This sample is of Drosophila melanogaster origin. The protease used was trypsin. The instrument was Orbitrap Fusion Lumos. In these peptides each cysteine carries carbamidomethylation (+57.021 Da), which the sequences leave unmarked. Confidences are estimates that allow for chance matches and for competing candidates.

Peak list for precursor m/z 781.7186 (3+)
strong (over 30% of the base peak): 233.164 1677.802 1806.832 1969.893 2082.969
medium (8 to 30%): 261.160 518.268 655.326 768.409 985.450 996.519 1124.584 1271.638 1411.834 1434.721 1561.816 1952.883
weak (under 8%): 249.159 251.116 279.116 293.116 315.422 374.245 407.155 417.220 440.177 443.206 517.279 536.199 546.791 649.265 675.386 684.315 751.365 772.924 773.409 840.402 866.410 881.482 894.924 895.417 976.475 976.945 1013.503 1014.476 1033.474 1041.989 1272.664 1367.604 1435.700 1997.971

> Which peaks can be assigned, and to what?
m/z 417.220: y3+ +NQR
m/z 518.268: y4+ +T
m/z 655.326: y5+ +H
m/z 768.409: y6+ +L
m/z 881.482: y7+ +L
m/z 996.519: y8+ +D
m/z 1124.584: y9+ +Q
m/z 1271.638: y10+ +F
m/z 1434.721: y11+ +Y
m/z 1677.802: y13+ +NE
m/z 1806.832: y14+ +E
m/z 1969.893: y15+ +Y
m/z 985.450: y15++
m/z 2082.969: y16+ +I
m/z 1041.989: y16++
m/z 261.160: b2+ +FL
m/z 374.245: b3+ +I
m/z 894.924: y14-H2O++
m/z 895.417: y14-NH3++
m/z 1952.883: y15-NH3+
m/z 976.945: y15-NH3++
m/z 1033.474: y16-NH3++
m/z 233.164: a2+
m/z 407.155: int YEN
m/z 536.199: int YENE

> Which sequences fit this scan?
FLIYENEYFQDLLHTNQR (very strong)

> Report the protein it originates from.
RE49814p (CG18004-RA, C6SV52), residues 75 to 92 (other genes whose proteins hold it: 1).